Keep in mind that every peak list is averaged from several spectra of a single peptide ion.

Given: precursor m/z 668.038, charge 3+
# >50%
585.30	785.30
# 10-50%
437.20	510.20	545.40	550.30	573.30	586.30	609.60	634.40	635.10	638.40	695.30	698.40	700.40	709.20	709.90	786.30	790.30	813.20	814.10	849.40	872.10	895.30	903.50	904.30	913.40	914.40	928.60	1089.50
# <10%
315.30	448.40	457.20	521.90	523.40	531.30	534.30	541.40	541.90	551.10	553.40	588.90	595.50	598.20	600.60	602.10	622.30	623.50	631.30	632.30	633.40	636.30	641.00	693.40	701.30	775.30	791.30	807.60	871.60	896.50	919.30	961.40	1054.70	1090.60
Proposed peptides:
1. KLEYQQLWQSLPVEIK (0.99)
Residues the ladder does not order: K1-Y4, P12-K16
Fragment matches:
ion	m/z
y5	585.30
y6	698.40
y7	785.30
y8	913.40
y8(2+)	457.20
y9(2+)	550.30
b4	534.30
b6	790.30
b7	903.50
b8	1089.50
b8(2+)	545.40
b9(2+)	609.60
b11(2+)	709.20
y8-H2O(2+)	448.40
b11-H2O(2+)	700.40
b13(2+) or y13-H2O(2+)	807.60
b14(2+) or y14-H2O(2+)	872.10
b15(2+) or y15-H2O(2+)	928.60
y5 iso1	586.30
y7 iso1	786.30
b6 iso1	791.30
y8 iso1	914.40
b8 iso1	1090.60

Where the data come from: The sample comes from Schizosaccharomyces pombe. Fragmentation used: CID. Fragment tolerance: 0.5 m/z.